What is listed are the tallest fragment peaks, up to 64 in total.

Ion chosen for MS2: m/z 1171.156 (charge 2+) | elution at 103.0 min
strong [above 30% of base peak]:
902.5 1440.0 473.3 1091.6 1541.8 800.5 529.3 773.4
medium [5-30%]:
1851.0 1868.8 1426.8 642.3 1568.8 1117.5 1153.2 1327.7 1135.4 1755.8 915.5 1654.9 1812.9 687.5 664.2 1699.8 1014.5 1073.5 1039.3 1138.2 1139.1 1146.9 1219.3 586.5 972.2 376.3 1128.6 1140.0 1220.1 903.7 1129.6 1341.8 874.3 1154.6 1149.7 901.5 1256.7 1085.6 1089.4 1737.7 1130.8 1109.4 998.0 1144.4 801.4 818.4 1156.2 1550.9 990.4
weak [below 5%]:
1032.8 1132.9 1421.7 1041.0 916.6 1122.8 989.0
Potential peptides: {"[TMT6plex]-ALDLMEPEQAVDLTLPK[TMT6plex]": "secure"}
Molecular formula: C99[13C]8H179N21[15N]2O32S
Backbone bonds with an ion: 13 of 16
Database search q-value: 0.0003
Species: Homo sapiens
Observed mass: 2340.297 Da
Cleavage: one end was not made by the enzyme
Residues the ladder does not order: A1-D3, P7-E8
Fragment ions: 376.3 is y1, 473.3 is y2, 529.3 is b3, 586.5 is y3, 642.3 is b4, 687.5 is y4, 773.4 is b5, 800.5 is y5, 801.4 is y5 M+1, 874.3 is a6, 902.5 is b6, 903.7 is b6 M+1, 915.5 is y6, 916.6 is y6 M+1, 1014.5 is y7, 1085.6 is y8, 1128.6 is b8, 1129.6 is b8 M+1, 1256.7 is b9, 1327.7 is b10, 1421.7 is y11-H2O, 1426.8 is b11, 1541.8 is b12, 1550.9 is y12-H2O, 1568.8 is y12, 1654.9 is b13, 1699.8 is y13, 1737.7 is b14-H2O, 1755.8 is b14, 1812.9 is y14, 1851.0 is b15-H2O, 1868.8 is b15

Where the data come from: The analysed material came from Homo sapiens. Exploratory study of the host proteome in bronchoalveolar lavage fluid supernatant from tuberculosis patients, comparing active pretreatment TB cases with clinically cured patients at the end of standard 6-month therapy (one of whom later relapsed). All ten patient samples were multiplexed in a single TMT 10-plex set and fractionated into 10 fractions before LC-MS. Sample conditions: material: bronchoalveolar lavage fluid supernatant; mixed groups: active TB pretreatment and end of treatment in one TMT set; extract: albumin and IgG depleted, C18 StageTip fractionated peptides; fraction: fraction 5. Digest: trypsin. Spectra were recorded on Orbitrap Fusion Lumos using CID fragmentation. Fragment tolerance: 0.5 m/z.